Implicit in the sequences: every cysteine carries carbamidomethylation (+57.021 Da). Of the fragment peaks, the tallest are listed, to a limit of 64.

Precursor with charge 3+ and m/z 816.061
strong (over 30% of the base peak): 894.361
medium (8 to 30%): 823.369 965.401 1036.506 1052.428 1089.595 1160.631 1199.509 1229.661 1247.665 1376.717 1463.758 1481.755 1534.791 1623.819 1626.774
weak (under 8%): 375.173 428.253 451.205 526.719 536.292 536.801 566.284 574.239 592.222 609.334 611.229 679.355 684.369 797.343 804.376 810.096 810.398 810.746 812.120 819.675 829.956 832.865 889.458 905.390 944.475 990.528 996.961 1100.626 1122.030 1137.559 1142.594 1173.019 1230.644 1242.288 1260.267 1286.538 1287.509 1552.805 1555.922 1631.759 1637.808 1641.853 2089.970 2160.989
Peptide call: SAIAAADKFTIASFSAPWCGSCK
Probability correct: 90%
Mods: only the fixed ones; Chemical formula: C108H164N28O33S2; Bond coverage: 7 of 22; Observed mass: 2445.161 Da; Order taken from the database: S1-I11, P17-W18, C19-K23
Peak labels:
894.361	y7
1463.758	b15-H2O
1229.661	b13-H2O
1052.428	y9
965.401	y8
1160.631	b12
1247.665	b13
1376.717	b14-H2O
1089.595	b11
1534.791	b16-H2O
1199.509	y10
1481.755	b15
1552.805	b16
611.229	y5
1286.538	y11
526.719	y9²⁺
1230.644	b13-NH3
536.292	b11-H2O²⁺

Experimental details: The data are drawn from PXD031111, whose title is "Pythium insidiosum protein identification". Sample source (organism): Pythium sp. PV So7. Conditions of this sample: strain: Pi-S; material: cell-free culture filtrate; medium: Sabouraud dextrose broth; time: 7 days; treatment: 37 °C (body temperature). The digest was prepared with trypsin. The mass spectrometer used for acquisition was Bruker Daltonics micrOTOF series.